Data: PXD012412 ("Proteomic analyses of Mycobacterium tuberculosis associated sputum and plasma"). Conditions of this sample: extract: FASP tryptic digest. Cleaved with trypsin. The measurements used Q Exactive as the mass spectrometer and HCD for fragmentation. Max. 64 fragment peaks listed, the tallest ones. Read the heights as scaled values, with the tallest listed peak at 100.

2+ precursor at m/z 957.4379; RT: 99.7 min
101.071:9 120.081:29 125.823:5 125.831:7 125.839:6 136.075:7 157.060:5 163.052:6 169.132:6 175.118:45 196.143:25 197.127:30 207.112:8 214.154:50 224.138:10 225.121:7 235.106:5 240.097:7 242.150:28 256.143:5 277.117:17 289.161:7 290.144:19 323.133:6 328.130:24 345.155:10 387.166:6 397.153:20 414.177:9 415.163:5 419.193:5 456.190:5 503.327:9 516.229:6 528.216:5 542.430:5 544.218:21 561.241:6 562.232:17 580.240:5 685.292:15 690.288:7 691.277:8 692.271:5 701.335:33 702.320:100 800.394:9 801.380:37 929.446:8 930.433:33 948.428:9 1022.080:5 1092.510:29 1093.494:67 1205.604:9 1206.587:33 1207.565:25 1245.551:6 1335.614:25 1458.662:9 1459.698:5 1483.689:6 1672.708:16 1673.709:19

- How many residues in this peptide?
  Residues: 15.

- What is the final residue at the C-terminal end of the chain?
  That is arginine (R).

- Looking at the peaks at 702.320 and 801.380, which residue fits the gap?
  The gap amounts to 99.060; the matching residue is valine (V) at residue mass 99.068.

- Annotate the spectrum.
  y1 (175.118), y2 (290.144), y3 (419.193), y5 (702.320), y6 (801.380), y7 (930.433), y8 (1093.494), y9 (1206.587), y10 (1335.614), y13 (1672.708), b2 (242.150), b3 (345.155), y5-NH3 (685.292), b2-H2O (224.138), b2-NH3 (225.121), b3-NH3 (328.130), b4-H2O (414.177), b4-NH3 (415.163), b5-H2O (561.241), b5-NH3 (562.232), b6-H2O (690.288), b6-NH3 (691.277), a1 (101.071), a2 (214.154), p-H2O^2 (948.428), VP-CO internal (169.132), VP internal (197.127), SF-CO internal (207.112), SF internal (235.106), FE internal (277.117), immonium F (120.081), immonium Y (136.075), y13 isotope (1673.709)

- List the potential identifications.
  QLCSFEIYEVPWEDR
Reliability: 99%

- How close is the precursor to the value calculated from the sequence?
  Calculated m/z: 957.4406; error: -2.8 ppm.

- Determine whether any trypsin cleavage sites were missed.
  Missed cleavages: none.

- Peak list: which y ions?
  y1, y2, y3, y5, y6, y7, y8, y9, y10 and y13.